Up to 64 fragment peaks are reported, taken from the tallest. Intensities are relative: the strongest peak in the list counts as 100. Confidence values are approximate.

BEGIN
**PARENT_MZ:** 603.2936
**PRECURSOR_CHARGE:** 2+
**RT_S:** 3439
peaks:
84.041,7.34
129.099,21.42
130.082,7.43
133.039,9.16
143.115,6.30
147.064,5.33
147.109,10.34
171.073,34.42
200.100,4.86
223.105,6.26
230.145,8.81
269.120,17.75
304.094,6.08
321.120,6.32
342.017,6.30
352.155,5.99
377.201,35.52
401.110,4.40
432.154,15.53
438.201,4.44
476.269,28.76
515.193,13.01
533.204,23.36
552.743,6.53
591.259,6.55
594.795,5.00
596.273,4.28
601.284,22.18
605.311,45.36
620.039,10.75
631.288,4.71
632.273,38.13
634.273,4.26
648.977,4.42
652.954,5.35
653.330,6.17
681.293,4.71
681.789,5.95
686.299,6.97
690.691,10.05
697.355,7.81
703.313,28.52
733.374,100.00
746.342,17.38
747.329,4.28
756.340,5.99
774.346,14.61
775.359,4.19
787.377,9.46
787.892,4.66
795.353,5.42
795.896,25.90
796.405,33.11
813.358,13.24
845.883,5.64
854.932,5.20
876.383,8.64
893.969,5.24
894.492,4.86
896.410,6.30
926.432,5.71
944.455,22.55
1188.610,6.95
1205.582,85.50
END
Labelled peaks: b3 at 200.100; y3 at 377.201; y7-H2O++ at 438.201; y4 at 476.269; b6 at 601.284; y5 at 605.311; y6 at 733.374; y7-NH3 at 876.383; p at 1205.582
Best match: AAGLC[Carbamidomethyl]QEVETK - 0.98
Formula: C49H84N14O19S | Calculated monoisotopic mass: 1204.5758 Da | Matched intensity: 37% | Bonds covered: 5 of 10 | Protein's organism: Cuniculiplasma divulgatum | Residues the ladder does not order: A1-G3, L4-C5, E9-K11

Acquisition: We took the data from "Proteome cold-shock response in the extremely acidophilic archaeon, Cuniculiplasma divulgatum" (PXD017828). The sample analysed here came from Cuniculiplasma divulgatum. The study asks how the acidophilic archaeon Cuniculiplasma divulgatum responds to a short cold shock. Triplicate exponential cultures grown at 37 °C were split; one half was placed at 0 °C for 3 h while the other half stayed at 37 °C, and intracellular proteomes were compared by label-free quantification. Cells bead-beaten in ammonium bicarbonate with protease inhibitors; RapiGest denaturation, DTT/iodoacetamide, overnight trypsin digestion; glycophosphorylase B standard spiked; nanoACQUITY UPLC with SYNAPT G2-Si label-free quantification. Conditions of this sample: strain: S5 (JCM 30642T); material: cells; medium: modified DSMZ medium 88. Proteolytic enzyme: trypsin.